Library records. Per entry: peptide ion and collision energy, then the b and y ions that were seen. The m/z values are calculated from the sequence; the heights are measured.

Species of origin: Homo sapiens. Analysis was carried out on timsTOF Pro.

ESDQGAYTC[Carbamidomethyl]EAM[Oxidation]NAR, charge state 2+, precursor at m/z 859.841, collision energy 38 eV
(246.156; 94) y2
(360.199; 53) y3
(460.167; 46) b4
(517.189; 82) b5
(578.271; 65) y5
(588.226; 32) b6
(707.314; 100) y6
(751.289; 67) b7
(852.337; 52) b8
(867.345; 73) y7
(968.392; 35) y8
(1131.456; 68) y9
(1202.493; 38) y10
(1259.514; 35) y11
(1387.573; 18) y12

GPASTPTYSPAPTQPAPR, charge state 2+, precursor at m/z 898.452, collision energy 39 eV
(440.262; 86) y4
(612.299; 89) b7
(766.421; 84) y7
(775.362; 76) b8
(862.394; 99) b9
(934.510; 100) y9
(1021.543; 44) y10
(1030.484; 57) b11
(1382.706; 80) y13

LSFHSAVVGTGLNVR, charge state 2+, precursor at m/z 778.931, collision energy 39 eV
(485.251; 57) b4
(558.336; 41) y5
(572.283; 45) b5
(643.320; 58) b6
(659.383; 45) y6
(716.405; 85) y7
(742.388; 48) b7
(815.473; 72) y8
(841.457; 55) b8
(914.542; 100) y9
(985.579; 58) y10
(1056.547; 61) b11
(1072.611; 55) y11
(1209.670; 54) y12

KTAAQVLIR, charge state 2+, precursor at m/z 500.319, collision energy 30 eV
(401.287; 29) y3
(500.355; 33) y4
(599.351; 30) b6
(628.414; 49) y5
(699.451; 16) y6
(712.435; 8) b7
(770.488; 100) y7
(825.519; 24) b8
(871.536; 51) y8

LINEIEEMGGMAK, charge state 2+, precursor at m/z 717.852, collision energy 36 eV
(227.175; 30) b2
(341.218; 78) b3
(406.212; 45) y4
(463.233; 42) y5
(470.261; 77) b4
(583.345; 30) b5
(594.274; 77) y6
(712.388; 17) b6
(723.316; 62) y7
(841.430; 19) b7
(852.359; 53) y8
(965.443; 62) y9
(972.471; 7) b8
(1029.492; 36) b9
(1086.514; 8) b10
(1094.486; 28) y10
(1208.529; 100) y11
(1321.613; 15) y12

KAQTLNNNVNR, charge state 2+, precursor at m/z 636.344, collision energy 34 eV
(328.198; 100) b3
(542.330; 81) b5
(616.316; 52) y5
(730.359; 79) y6
(843.443; 73) y7
(944.491; 88) y8
(1072.549; 78) y9
(1143.587; 9) y10

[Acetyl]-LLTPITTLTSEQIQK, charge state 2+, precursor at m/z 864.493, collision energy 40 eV
(269.186; 70) b2
(370.234; 83) b3
(467.286; 83) b4
(516.314; 98) y4
(645.357; 62) y5
(732.389; 62) y6
(833.436; 48) y7
(946.520; 62) y8
(1047.568; 41) y9
(1148.616; 8) y10
(1358.753; 100) y12

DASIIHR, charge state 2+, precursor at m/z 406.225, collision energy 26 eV
(312.178; 100) y2
(425.262; 69) y3
(538.346; 43) y4
(625.378; 60) y5
(696.415; 60) y6

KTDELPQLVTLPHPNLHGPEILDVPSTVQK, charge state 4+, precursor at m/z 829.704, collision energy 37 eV
(345.177; 40) b3
(406.711; 35) b7^2
(474.219; 36) b4
(475.287; 27) y4
(512.787; 45) b9^2
(563.311; 29) b10^2
(587.304; 42) b5
(659.372; 66) y6
(663.369; 41) y12^2
(736.909; 49) b13^2
(758.441; 100) y7
(812.415; 43) b7
(816.951; 34) y15^2
(873.468; 34) y8
(898.999; 25) b16^2
(922.499; 34) y17^2
(925.499; 20) b8
(967.528; 30) b17^2
(986.552; 30) y9
(1024.567; 22) b9
(1039.555; 43) y19^2
(1096.097; 48) y20^2
(1099.636; 29) y10
(1109.087; 53) b20^2
(1125.615; 41) b10
(1146.621; 37) y21^2
(1238.699; 18) b11
(1252.697; 29) y23^2
(1325.731; 21) y12
(1472.811; 13) b13

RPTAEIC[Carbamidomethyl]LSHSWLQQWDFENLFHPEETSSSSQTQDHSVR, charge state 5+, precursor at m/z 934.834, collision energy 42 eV
(498.278; 29) y4
(613.305; 69) y5
(626.809; 62) b11^2
(668.373; 47) b6
(741.364; 28) y6
(774.848; 100) y14^2
(776.390; 37) b13^2
(840.420; 78) b14^2
(842.411; 13) y7
(887.896; 51) y16^2
(904.449; 51) b15^2
(956.425; 55) y17^2
(970.470; 38) y8
(1128.536; 39) b18^2
(1143.523; 47) y20^2
(1165.578; 37) b10
(1281.578; 33) y22^2
(1318.598; 40) y12

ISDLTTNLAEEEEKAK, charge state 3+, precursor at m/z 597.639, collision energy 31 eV
(201.123; 17) b2
(218.150; 32) y2
(316.150; 54) b3
(346.245; 29) y3
(429.234; 26) b4
(467.230; 14) y8^2
(475.287; 5) y4
(530.282; 20) b5
(580.793; 27) y10^2
(604.330; 20) y5
(631.317; 38) y11^2
(631.330; 29) b6
(681.841; 50) y12^2
(733.373; 51) y6
(738.383; 24) y13^2
(745.373; 37) b7
(787.383; 24) b14^2
(795.896; 61) y14^2
(822.902; 40) b15^2
(839.413; 55) y15^2
(858.457; 5) b8
(862.415; 77) y7
(929.494; 23) b9
(933.452; 100) y8
(1046.536; 60) y9
(1160.579; 25) y10
(1261.627; 8) y11
(1362.675; 17) y12

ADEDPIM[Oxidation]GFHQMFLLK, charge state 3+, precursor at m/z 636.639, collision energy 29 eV
(431.141; 82) b4
(532.292; 100) y8^2
(634.320; 77) y10^2
(739.388; 70) y12^2
(796.902; 55) y13^2
(916.507; 32) y7
(918.937; 86) y15^2

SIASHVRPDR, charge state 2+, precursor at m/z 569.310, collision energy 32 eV
(272.160; 48) b3
(387.199; 72) y3
(496.251; 100) b5
(543.300; 34) y4
(595.320; 45) b6
(751.421; 70) b7
(779.427; 53) y6
(866.459; 55) y7
(937.496; 48) y8
(963.501; 29) b9

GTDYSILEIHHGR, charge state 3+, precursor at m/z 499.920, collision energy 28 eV
(232.140; 73) y2
(369.199; 70) y3
(374.696; 25) y6^2
(431.238; 100) y7^2
(437.167; 96) b4
(487.780; 86) y8^2
(506.258; 65) y4
(531.296; 77) y9^2
(612.828; 61) y10^2
(619.342; 91) y5
(748.385; 56) y6
(861.469; 76) y7
(974.553; 68) y8
(1061.585; 39) y9